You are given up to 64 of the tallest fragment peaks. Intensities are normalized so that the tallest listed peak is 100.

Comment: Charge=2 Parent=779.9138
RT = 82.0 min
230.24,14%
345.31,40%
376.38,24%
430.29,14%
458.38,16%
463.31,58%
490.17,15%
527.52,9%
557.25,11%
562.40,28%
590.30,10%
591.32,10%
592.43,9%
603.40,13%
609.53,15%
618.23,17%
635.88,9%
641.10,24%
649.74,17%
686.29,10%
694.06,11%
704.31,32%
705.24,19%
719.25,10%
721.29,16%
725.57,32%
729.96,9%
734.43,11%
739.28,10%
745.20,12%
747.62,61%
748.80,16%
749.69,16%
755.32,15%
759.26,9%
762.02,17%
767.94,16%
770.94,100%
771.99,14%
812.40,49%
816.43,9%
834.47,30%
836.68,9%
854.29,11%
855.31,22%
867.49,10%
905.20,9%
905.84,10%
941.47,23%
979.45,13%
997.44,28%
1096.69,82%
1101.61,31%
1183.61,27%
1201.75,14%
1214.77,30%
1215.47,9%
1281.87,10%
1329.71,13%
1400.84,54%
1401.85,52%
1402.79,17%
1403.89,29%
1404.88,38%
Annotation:
770.94,precursor-H2O++
1096.69,b7
747.62,b4
463.31,y2
812.40,y5
345.31,b1
725.57,y4
1101.61,y7
834.47,b5
1214.77,y8
997.44,b6
562.40,y3
1183.61,b8
376.38,y1
941.47,y6
618.23,b3
748.80,b4 13C
458.38,b2
430.29,a2
979.45,b6-H2O
590.30,a3
816.43,b5-H2O
Best hit: [TMT6plex]-DLC[Carbamidomethyl]ESYVSK[TMT6plex], 0.99
Mods: a TMT 6/10/11-plex tag on the N-terminus, carbamidomethylation on C3 and a TMT 6/10/11-plex tag on K9
Formula: C62[13C]8H113N13[15N]2O22S
Mass error: +1.0 ppm
Organism: Paratrimastix pyriformis
Observed mass: 1557.813 Da

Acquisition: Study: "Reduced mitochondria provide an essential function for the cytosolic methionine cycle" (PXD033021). Organism of origin: Paratrimastix pyriformis. Sample details: material: cells; tmt channels: differential centrifugation subcellular fractions (LOPIT). Peptides were produced with trypsin as the protease. Fragmentation: CID; instrument: Orbitrap Fusion. Fragment m/z values are accurate only to about 0.5.